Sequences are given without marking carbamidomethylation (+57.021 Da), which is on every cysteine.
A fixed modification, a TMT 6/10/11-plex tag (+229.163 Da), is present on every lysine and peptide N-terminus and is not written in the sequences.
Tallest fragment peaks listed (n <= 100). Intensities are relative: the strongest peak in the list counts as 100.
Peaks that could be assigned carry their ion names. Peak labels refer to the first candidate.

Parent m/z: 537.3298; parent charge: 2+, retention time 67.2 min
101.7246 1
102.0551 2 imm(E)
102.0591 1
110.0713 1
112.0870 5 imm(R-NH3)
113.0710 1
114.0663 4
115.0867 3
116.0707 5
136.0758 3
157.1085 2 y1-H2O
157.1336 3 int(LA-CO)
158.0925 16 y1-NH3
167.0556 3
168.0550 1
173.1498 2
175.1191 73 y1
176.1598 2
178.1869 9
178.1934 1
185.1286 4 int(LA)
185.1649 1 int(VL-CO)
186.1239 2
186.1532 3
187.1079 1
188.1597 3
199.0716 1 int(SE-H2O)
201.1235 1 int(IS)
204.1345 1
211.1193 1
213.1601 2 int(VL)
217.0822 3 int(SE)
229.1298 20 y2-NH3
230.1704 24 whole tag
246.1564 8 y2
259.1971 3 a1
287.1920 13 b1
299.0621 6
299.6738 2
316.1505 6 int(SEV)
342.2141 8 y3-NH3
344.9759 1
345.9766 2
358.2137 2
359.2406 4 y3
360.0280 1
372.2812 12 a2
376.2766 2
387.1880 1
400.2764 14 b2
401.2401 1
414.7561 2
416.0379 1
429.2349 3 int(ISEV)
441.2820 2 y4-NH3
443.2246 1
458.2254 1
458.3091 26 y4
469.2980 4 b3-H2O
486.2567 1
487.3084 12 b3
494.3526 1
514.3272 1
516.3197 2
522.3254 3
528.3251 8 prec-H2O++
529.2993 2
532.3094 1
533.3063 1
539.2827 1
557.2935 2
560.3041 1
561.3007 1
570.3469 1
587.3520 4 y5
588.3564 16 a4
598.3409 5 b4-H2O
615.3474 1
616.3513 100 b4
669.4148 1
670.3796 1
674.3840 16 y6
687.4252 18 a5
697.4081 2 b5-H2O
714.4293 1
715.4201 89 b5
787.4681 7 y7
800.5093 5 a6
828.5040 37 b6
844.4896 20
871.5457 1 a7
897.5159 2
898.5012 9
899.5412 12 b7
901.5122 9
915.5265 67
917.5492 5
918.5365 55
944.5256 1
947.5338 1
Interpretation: GISEVLAR
Probability: 0.99
Chemical formula: C44[13C]4H85N12[15N]O14 | Share of listed intensity explained: 69% | Backbone bonds with an ion: 7 of 7

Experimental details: Species sampled: Homo sapiens. Proteins were digested with trypsin. Setup: Q Exactive, HCD.